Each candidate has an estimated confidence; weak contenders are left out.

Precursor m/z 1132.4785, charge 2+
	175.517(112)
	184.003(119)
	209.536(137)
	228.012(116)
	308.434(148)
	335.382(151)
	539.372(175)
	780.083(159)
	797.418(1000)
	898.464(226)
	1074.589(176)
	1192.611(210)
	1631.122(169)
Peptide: EFDQM[+15.9949]EM[+15.9949]EFFTPPELADR (60%); alternatively another sequence or form (40%)
Neutral mass: 2262.942 Da
Labelled peaks:
y7 797.418
y8 898.464
y10 1192.611

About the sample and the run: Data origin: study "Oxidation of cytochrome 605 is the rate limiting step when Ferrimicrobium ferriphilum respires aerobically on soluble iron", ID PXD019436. The origin of the sample is Ferrimicrobium acidiphilum DSM 19497. Cells lysed in 1% SDS with sonication, reduced with TCEP, alkylated with iodoacetamide, chloroform-methanol precipitated, trypsin digested, SepPak cleaned, basic reverse phase fractionated into 12 fractions; nano C18 LC on Orbitrap Fusion, DDA HCD. Conditions of this sample: strain: DSM 19497; material: cells. The digest was prepared with trypsin. Spectra were acquired by HCD fragmentation; the instrument was Orbitrap Fusion.